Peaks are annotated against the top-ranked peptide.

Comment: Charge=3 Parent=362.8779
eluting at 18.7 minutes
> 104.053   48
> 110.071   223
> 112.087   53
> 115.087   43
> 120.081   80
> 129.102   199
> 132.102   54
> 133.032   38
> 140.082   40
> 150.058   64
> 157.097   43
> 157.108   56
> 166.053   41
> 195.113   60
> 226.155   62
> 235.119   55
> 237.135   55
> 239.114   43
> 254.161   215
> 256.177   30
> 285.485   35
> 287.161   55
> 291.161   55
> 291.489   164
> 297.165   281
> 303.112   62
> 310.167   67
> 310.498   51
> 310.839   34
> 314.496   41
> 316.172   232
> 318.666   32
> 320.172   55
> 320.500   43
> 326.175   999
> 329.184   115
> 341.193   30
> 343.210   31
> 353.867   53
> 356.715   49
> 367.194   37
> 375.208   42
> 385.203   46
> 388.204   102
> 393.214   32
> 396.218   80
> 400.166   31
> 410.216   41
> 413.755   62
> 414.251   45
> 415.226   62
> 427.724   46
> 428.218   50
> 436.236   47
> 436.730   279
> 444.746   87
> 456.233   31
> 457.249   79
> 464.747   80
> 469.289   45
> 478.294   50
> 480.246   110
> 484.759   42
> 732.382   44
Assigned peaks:
* 150.058 = y1+ +M
* 375.208 = y3+ +PK
* 256.177 = b2+ +RV
* 343.210 = b3+ +S
* 457.249 = b4+ +N
* 356.715 = b6++ +VR
* 469.289 = b8++ +PK
* 120.081 = b2-NH3++
* 104.053 = imm(M)
* 112.087 = imm(R-NH3)
Top hit: RVSNVRPKM
Confidence: fairly confident
Modified residues: none | Molecular formula: C45H83N17O12S | Error: -0.8 ppm | Protein's organism: Homo sapiens | Order not fixed by the main ion series: R1-V2, V5-R6, P7-K8

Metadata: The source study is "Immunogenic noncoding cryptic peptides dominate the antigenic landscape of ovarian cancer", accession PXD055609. Taxon: Homo sapiens. Tumor tissue or ascites cells lysed in detergent buffer, precleared on Protein A-Sepharose, HLA class I-peptide complexes immunoaffinity-enriched, peptides eluted with 1% TFA and C18 stage-tip purified; LC-MS/MS on Orbitrap Eclipse, searched against RNA-seq-derived noncoding database. The sample: clinical group: metastatic ovarian cancer; extract: HLA class I immunopeptidome. No protease was added before measurement. Spectra from Orbitrap Eclipse, fragmentation method HCD.